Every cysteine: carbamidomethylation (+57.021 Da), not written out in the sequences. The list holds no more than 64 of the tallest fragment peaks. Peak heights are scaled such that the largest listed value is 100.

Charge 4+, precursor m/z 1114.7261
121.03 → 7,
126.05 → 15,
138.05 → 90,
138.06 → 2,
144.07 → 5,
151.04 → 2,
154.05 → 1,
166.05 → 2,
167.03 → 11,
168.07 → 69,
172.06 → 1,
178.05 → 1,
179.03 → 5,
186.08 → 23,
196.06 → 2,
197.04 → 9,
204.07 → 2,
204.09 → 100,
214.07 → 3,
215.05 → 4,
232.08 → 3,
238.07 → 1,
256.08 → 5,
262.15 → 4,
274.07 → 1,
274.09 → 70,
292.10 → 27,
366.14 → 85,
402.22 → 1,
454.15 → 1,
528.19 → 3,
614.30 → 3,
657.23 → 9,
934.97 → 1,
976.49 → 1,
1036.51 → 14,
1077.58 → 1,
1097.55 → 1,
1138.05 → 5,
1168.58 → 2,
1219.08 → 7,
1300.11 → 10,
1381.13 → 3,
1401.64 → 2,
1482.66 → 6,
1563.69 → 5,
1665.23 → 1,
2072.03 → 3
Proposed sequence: KLCPDCPLLAPLNDSR with an N-glycan of about 2587 Da, composition not settled
Posterior probability: 0.90
Could also be: none in contention
Observed mass: 4454.875 Da
Ion assignments: 262.15 [y2 +SR]; 402.22 [b3 +KLC]; 614.30 [b5 +PD]; 1097.55 [b9]; 1168.58 [b10 +A]; 138.05 [HexNAc fragment]; 144.07 [HexNAc fragment]; 168.07 [HexNAc-2H2O]; 186.08 [HexNAc-H2O]; 204.09 [HexNAc]; 274.09 [NeuAc-H2O]; 292.10 [NeuAc]; 366.14 [HexHexNAc]; 528.19 [Hex2HexNAc]; 657.23 [HexHexNAcNeuAc]; 934.97 [Y0++]; 1036.51 [Y1++]; 1138.05 [Y2++]; 1219.08 [Y3++]; 1300.11 [Y4++]; 1381.13 [Y5++]

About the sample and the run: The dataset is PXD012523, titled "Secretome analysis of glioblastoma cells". The sample is from Homo sapiens. Conditions of this sample: strain: LN308 glioblastoma cell line; material: conditioned medium (secretome); medium: serum-free DMEM; extract: ethanol-precipitated proteins, tryptic digest. The digesting enzyme was trypsin. These are HCD spectra acquired on Q Exactive.